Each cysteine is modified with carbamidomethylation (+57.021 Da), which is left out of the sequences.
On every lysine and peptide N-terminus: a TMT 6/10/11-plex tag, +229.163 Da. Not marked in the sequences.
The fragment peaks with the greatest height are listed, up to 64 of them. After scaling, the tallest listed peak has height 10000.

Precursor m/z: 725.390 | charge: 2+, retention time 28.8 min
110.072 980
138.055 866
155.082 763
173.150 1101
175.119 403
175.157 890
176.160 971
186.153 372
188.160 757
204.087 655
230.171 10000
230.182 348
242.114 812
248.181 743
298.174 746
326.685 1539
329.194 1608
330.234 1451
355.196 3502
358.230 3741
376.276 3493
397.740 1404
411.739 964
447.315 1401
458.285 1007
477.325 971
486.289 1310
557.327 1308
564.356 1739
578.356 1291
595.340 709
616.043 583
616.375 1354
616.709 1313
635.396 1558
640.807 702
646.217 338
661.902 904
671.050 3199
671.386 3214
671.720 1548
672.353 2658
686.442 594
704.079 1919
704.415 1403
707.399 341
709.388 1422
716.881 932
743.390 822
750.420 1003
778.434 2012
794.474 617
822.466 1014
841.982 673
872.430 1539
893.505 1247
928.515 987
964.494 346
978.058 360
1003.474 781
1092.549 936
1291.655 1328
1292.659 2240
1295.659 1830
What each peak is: 230.171 whole tag, 330.234 a1, 358.230 b1, 376.276 y1, 447.315 y2, 486.289 b2, 557.327 b3, 578.356 y3, 672.353 b4, 707.399 y4, 716.881 precursor-NH3^2, 743.390 b5, 778.434 y5, 872.430 b6, 964.494 y7, 1003.474 b7, 1092.549 y8
ID: QQADAEMAK
Posterior probability: 0.90
Molecular formula: C55[13C]8H106N14[15N]2O20S
Theoretical neutral mass: 1448.7699 Da
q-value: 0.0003
Protein match: Plectin (pleca, A0A669DQE3)
Position in protein: 2623-2631
Taxon: Oreochromis niloticus

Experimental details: Biological source: Oreochromis niloticus niloticus. enzyme=trypsin. Tandem mass spectra were obtained on Q Exactive by means of HCD fragmentation.